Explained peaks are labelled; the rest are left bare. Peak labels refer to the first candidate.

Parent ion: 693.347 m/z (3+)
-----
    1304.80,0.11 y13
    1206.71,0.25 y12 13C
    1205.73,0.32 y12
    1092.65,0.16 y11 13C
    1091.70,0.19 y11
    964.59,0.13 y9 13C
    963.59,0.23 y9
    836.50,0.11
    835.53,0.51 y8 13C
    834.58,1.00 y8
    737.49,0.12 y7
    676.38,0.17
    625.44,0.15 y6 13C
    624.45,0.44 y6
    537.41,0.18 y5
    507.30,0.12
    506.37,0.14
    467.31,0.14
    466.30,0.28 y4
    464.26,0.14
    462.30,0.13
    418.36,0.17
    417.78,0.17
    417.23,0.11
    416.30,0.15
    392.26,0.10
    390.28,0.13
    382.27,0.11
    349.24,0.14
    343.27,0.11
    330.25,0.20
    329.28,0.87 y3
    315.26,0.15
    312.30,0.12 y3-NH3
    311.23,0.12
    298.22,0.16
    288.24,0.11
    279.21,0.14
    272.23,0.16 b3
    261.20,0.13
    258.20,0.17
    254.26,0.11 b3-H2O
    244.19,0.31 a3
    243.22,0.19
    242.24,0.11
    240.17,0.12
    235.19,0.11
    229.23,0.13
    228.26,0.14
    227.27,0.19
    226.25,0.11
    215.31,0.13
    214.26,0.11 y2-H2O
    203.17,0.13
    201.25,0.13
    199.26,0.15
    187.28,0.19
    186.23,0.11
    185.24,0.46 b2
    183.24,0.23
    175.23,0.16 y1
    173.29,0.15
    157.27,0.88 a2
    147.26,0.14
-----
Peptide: ALSSTADQVNGAEPISAHPGR (very strong)
Chemical formula: C86H140N28O32
Monoisotopic mass: 2077.0188 Da
Matched intensity: 56%
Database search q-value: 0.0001
Protein: Microtubule-actin cross-linking factor 1 isoform X1 (LOC408779, A0A7M7MKD6)
Location: 6576-6596
Order not shown by the fragments: A1-L2, S4-Q8, G11-A12, P19-G20

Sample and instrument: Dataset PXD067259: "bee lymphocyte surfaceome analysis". This one is from Apis mellifera. The sample: material: hemocytes; extract: cell-surface tryptic shaving peptides. Peptides were produced with trypsin as the protease. Acquisition: HCD on Orbitrap Exploris 240. Expect fragment mass errors of up to 0.5 m/z.